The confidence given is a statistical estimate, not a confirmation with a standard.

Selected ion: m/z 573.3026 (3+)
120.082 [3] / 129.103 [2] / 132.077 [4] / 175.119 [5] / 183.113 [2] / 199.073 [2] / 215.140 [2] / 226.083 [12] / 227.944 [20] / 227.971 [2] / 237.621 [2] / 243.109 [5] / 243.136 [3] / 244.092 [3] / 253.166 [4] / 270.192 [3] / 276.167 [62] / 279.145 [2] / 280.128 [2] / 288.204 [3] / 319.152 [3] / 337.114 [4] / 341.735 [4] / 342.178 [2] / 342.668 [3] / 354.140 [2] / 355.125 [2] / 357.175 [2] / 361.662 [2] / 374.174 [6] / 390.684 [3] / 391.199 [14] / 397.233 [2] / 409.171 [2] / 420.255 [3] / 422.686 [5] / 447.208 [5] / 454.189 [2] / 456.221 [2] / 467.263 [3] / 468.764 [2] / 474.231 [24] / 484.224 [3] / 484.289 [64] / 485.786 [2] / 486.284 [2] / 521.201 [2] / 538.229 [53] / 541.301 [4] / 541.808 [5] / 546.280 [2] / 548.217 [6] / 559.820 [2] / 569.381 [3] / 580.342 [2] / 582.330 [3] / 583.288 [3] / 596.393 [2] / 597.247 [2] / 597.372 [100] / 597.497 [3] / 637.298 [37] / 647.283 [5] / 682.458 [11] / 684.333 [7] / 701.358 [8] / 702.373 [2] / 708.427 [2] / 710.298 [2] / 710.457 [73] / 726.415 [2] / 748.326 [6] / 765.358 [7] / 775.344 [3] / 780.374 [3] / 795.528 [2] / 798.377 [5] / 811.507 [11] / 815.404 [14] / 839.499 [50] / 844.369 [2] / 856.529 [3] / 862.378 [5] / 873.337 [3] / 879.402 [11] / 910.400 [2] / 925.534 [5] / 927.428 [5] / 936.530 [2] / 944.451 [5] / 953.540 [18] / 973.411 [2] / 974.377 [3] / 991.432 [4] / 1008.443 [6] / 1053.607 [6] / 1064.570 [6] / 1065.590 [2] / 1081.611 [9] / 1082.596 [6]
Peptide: IRVDILENQVM(ox)DTR
Estimated probability: 0.99
Other possibilities: none
Calculated monoisotopic mass: 1716.8829 Da
Precursor error: +1.8 ppm
Share of listed intensity explained: 76%
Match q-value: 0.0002
Organism: Heterocephalus glaber
Observed mass: 1716.886 Da
Order taken from the database: I1-R2, V3-D4, M11-D12
Peak annotations: 175.119 y1 +R, 276.167 y2 +T, 538.229 y4 +M(ox)D, 637.298 y5 +V, 319.152 y5++, 765.358 y6 +Q, 879.402 y7 +N, 1008.443 y8 +E, 270.192 b2 +IR, 484.289 b4 +VD, 597.372 b5 +I, 710.457 b6 +L, 839.499 b7 +E, 420.255 b7++, 953.540 b8 +N, 1081.611 b9 +Q, 541.301 b9++, 474.231 y4-CH4SO, 521.201 y4-NH3, 701.358 y6-CH4SO, 748.326 y6-NH3, 815.404 y7-CH4SO, 862.378 y7-NH3, 253.166 b2-NH3, 467.263 b4-NH3, 580.342 b5-NH3, 468.764 b8-NH3++, 1064.570 b9-NH3, 582.330 b10-NH3++, 569.381 a5, 682.458 a6, 811.507 a7, 1053.607 a9, 215.140 internal-LE-CO, 226.083 internal-EN-H2O, 243.109 internal-NQ, 243.136 internal-LE, 244.092 internal-EN, 342.178 internal-NQV, 357.175 internal-LEN, 541.808 b9++ isotope

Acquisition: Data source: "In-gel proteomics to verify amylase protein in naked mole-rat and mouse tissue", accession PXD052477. Species in the dataset: Mus musculus and Heterocephalus glaber. Sample details: extract: in-gel tryptic digest. Cleaved with trypsin. Instrument: Orbitrap Exploris 480, HCD.